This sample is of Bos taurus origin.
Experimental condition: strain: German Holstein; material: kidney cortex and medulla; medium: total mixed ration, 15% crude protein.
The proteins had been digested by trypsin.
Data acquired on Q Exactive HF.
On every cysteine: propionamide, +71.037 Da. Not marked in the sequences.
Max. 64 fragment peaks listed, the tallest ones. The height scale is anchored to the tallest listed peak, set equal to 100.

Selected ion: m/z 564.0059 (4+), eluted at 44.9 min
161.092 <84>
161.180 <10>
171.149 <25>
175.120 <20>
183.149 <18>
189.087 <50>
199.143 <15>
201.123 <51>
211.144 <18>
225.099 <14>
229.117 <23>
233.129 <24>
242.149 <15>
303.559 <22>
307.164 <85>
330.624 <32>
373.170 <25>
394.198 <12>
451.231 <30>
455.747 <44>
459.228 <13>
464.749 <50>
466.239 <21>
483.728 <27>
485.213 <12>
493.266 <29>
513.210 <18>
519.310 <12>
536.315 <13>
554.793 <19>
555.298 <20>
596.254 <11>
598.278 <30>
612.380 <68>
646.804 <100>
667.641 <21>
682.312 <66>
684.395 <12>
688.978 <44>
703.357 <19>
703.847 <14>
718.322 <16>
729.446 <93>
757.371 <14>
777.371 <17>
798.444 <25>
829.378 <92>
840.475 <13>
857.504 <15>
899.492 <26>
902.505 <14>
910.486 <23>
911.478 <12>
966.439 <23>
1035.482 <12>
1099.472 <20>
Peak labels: 161.092: a2, 175.120: y1, 189.087: b2, 466.239: y4, 483.728: y8^2+, 513.210: PYDH internal, 598.278: y11^2+, 646.804: y12^2+, 682.312: y6, 688.978: y18^3+, 703.357: y13^2+, 829.378: y7, 966.439: y8
Suggested sequence: TSPYDHM[Oxidation]LPSAAHFSEYAGR [highly likely]
Modifications: oxidation on M7; Theoretical neutral mass: 2251.9957 Da; Backbone bonds with an ion: 9 of 19; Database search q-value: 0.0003; Protein's organism: Bos taurus; Precursor neutral mass: 2251.994 Da; Residues whose order the peaks leave open: T1-S2, P3-M7, S10-A12, S15-E16, Y17-G19